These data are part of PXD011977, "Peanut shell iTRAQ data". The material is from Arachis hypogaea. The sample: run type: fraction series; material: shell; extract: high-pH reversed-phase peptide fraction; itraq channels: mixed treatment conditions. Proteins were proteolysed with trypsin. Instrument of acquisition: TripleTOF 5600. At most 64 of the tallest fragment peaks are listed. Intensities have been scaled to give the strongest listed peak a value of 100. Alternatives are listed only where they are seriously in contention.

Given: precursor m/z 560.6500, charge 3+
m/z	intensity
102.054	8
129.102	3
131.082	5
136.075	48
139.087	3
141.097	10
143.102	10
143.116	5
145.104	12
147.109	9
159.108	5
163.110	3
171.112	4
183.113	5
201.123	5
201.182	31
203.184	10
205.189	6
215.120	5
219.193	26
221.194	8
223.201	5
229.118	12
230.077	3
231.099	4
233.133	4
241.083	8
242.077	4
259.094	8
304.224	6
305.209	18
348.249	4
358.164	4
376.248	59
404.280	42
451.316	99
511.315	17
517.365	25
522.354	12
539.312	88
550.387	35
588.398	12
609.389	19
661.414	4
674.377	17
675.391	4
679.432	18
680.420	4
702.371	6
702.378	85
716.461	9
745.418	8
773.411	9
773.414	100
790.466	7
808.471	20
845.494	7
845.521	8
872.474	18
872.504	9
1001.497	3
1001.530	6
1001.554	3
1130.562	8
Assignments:
- y1, 451.316
- y2, 550.387
- y3, 679.432
- y4, 808.471
- b1, 376.248
- b2, 539.312
- b3, 702.378
- b4, 773.414
- b5, 872.474
- b6, 1001.530
- b7, 1130.562
- y3-H2O, 661.414
- y4-H2O, 790.466
- a1, 348.249
- a2, 511.315
- a3, 674.377
- a4, 745.418
- int. AV-CO, 143.116
- int. AV, 171.112
- int. VE-CO, 201.123
- int. VE, 229.118
- int. EE-CO, 231.099
- int. EE-H2O, 241.083
- int. EE, 259.094
- int. VEE, 358.164
- E immonium, 102.054
- Y immonium, 136.075
Peptide call: [+304.2054]-AYYAVEEVK[+304.2054] (0.99)
Formula: C64[13C]14H122N16[15N]2O22; Precursor mass error: -6.5 ppm; Precursor neutral mass: 1678.928 Da